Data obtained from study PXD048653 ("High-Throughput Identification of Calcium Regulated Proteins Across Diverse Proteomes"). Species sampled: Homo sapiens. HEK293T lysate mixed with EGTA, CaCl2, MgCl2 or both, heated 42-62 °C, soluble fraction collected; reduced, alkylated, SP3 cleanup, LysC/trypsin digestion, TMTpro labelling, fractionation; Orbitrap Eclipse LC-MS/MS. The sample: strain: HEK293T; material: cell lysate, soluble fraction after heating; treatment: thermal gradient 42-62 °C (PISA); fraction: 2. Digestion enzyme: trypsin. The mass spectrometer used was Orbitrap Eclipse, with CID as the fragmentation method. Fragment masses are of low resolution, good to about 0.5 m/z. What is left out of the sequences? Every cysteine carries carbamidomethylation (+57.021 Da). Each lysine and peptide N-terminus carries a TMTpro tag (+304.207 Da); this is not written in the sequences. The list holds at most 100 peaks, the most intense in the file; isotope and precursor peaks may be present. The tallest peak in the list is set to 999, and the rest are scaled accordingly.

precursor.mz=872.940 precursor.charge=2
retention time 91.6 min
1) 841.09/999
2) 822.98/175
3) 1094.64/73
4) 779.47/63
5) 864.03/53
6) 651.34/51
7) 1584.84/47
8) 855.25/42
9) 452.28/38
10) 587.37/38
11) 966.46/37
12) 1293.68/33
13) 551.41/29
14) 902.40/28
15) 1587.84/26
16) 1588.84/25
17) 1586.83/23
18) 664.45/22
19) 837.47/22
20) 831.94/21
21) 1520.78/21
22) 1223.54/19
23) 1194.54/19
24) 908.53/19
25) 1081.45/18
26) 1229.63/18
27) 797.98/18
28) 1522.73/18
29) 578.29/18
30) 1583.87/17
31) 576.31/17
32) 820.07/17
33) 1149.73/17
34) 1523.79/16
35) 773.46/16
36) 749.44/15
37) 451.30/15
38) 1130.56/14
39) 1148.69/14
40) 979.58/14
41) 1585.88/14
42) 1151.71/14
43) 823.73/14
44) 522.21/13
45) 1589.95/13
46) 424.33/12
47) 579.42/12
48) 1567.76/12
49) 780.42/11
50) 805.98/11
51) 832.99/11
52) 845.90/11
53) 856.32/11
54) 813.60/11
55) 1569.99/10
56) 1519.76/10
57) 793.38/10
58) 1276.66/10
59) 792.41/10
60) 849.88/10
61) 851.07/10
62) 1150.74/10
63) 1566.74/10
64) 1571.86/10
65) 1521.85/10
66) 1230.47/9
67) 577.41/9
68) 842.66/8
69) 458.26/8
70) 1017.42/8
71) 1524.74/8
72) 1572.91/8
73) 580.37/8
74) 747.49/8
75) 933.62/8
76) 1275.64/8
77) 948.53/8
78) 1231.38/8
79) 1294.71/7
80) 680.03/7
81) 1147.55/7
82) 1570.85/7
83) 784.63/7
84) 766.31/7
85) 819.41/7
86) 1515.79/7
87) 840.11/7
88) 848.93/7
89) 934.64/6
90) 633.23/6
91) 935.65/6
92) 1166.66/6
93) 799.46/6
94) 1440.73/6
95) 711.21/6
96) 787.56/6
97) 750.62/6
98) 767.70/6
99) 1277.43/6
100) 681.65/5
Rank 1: FVLDEADEM[Oxidation]LSR
ID confidence: 99%
Mods: oxidation on M9; Molecular formula: C69[13C]7H122N16[15N]2O26S; Calculated monoisotopic mass: 1743.8674 Da; Intensity explained: 16%; Cleavages seen: 6 of 11; Peptide ends: one end was not made by the enzyme; Order not shown by the fragments: A6-D7, E8-R12
Annotated peaks: 452.28: b1, 551.41: b2, 651.34: y5, 664.45: b3, 779.47: b4, 780.42: b4 13C, 837.47: y7, 864.03: precursor-H2O²⁺, 966.46: y8, 1094.64: b7, 1293.68: y11, 1294.71: y11 13C